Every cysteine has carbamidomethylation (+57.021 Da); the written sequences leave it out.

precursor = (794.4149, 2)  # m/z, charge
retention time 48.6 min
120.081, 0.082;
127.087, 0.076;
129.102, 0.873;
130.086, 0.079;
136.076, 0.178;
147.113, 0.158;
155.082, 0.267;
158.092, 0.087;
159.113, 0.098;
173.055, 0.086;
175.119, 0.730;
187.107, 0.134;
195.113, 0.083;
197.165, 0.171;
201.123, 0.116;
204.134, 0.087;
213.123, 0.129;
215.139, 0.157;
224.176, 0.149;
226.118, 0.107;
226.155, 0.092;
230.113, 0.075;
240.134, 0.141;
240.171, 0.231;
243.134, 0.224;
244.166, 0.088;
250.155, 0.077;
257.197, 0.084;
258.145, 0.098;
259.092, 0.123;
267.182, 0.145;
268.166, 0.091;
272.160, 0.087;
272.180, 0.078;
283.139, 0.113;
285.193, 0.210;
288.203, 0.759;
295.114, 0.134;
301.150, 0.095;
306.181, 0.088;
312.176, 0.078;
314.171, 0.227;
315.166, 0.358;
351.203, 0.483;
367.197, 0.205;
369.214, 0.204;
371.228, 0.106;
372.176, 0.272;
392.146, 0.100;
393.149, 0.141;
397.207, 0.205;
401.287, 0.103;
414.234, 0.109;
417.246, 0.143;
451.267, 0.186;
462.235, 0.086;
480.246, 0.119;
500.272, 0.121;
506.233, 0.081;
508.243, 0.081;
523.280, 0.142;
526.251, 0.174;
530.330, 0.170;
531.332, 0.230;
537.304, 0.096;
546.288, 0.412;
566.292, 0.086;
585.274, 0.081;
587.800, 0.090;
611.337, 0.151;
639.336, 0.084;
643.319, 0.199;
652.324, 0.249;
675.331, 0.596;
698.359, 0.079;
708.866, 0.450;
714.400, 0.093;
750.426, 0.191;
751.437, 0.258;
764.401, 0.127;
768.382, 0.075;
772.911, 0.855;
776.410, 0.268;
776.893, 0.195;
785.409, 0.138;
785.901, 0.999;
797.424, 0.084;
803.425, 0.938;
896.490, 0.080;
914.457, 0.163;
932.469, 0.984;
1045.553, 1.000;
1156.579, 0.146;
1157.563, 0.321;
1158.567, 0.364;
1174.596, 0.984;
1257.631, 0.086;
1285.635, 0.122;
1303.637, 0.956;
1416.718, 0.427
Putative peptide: [Carbamyl]-KLEELEKEEELR [99%]
Mods: carbamylation on the N-terminus; Elemental formula: C67H114N18O26; Theoretical neutral mass: 1586.8152 Da; Precursor error: +0.1 ppm; Intensity explained: 59%; Bonds covered: 11 of 11; From protein: GTP-binding protein 4 (GTPBP4, Q9BZE4); Location: 449-460; Taxon: Homo sapiens; Neutral mass: 1586.815 Da
Interpreted peaks:
158.092	y_1-NH3+
175.119	y_1+
215.139	LE-CO internal
240.134	EK-H2O internal
243.134	LE internal
257.197	a_2+
258.145	EK internal
259.092	EE internal
267.182	b_2-H2O+
268.166	b_2-NH3+
285.193	b_2+
288.203	y_2+
371.228	LEK internal
372.176	LEE internal
397.207	b_3-NH3+
414.234	b_3+
417.246	y_3+
500.272	ELEK internal
523.280	y_8++
526.251	b_4-NH3+
546.288	y_4+
587.800	y_9++
639.336	b_5-NH3+
643.319	y_10-H2O++
652.324	y_10++
675.331	y_5+
698.359	b_11-H2O++
708.866	y_11++
768.382	b_6-NH3+
785.409	b_6+
785.901	precursor-NH3++
803.425	y_6+
914.457	y_7-H2O+
932.469	y_7+
1045.553	y_8+
1156.579	y_9-H2O+
1157.563	y_9-NH3+
1158.567	y_9-NH3+ iso1
1174.596	y_9+
1285.635	y_10-H2O+
1303.637	y_10+
1416.718	y_11+

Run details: Sample: Homo sapiens. Sample details: clinical group: histologically normal; time: adult; material: CD4+ T cells; extract: basic reversed-phase peptide fractionation; method: basic reversed-phase fractionation, LTQ Orbitrap Elite; fraction: 05. The enzyme used for digestion was trypsin. Fragmentation technique: HCD.